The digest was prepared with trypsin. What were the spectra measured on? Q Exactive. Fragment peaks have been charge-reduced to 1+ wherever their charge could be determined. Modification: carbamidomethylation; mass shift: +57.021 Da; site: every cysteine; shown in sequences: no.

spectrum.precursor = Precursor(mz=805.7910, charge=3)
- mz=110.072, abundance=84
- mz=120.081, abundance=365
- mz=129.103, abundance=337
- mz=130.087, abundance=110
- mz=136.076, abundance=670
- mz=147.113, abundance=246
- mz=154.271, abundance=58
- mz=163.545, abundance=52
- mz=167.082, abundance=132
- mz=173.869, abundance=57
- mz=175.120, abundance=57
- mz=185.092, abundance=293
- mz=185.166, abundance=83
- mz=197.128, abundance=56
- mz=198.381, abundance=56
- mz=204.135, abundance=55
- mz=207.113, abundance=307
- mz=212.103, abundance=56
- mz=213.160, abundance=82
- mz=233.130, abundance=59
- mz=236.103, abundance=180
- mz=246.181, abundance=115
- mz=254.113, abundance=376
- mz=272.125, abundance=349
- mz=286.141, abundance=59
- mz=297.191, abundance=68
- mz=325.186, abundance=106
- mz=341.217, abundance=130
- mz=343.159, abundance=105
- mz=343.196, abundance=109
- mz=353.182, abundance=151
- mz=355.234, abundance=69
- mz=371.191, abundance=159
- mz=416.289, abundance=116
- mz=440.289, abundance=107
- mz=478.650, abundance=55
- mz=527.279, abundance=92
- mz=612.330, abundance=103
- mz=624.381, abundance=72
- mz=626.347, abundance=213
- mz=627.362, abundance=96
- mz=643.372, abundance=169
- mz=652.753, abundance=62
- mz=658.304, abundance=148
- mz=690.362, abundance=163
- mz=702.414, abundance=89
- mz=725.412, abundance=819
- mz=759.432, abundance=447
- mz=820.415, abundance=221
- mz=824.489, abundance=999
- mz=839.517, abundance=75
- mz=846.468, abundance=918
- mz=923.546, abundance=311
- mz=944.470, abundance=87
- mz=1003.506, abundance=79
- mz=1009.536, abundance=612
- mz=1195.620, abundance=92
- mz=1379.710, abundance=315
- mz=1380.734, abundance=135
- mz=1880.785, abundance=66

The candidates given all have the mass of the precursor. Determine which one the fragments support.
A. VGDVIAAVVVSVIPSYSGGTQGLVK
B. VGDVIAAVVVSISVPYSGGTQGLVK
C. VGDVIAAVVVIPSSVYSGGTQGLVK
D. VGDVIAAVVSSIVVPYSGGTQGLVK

C
Looking at matched b and y ions, we get 13 for A, 13 for B, 16 for C and 12 for D.

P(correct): 99%
Explained peaks:
- y_1 +K, 147.113
- y_2 +V, 246.181
- y_4 +GL, 416.289
- y_7 +GTQ, 702.414
- y_8 +G, 759.432
- y_9 +S, 846.468
- y_10 +Y, 1009.536
- y_12 +SV, 1195.620
- y_14 +PS, 1379.710
- y_14++, 690.362
- b_3 +VGD, 272.125
- b_4 +V, 371.191
- b_7 +IAA, 626.347
- b_8 +V, 725.412
- b_9 +V, 824.489
- b_10 +V, 923.546
- y_1-NH3, 130.087
- y_7-NH3++, 343.196
- b_3-H2O, 254.113
- b_4-H2O, 353.182
- a_2, 129.103
- internal PS-H2O, 167.082
- internal PS, 185.092
- internal VI-CO, 185.166
- internal VI, 213.160
- internal AAVV, 341.217
- internal VIAA, 355.234
- immonium Y, 136.076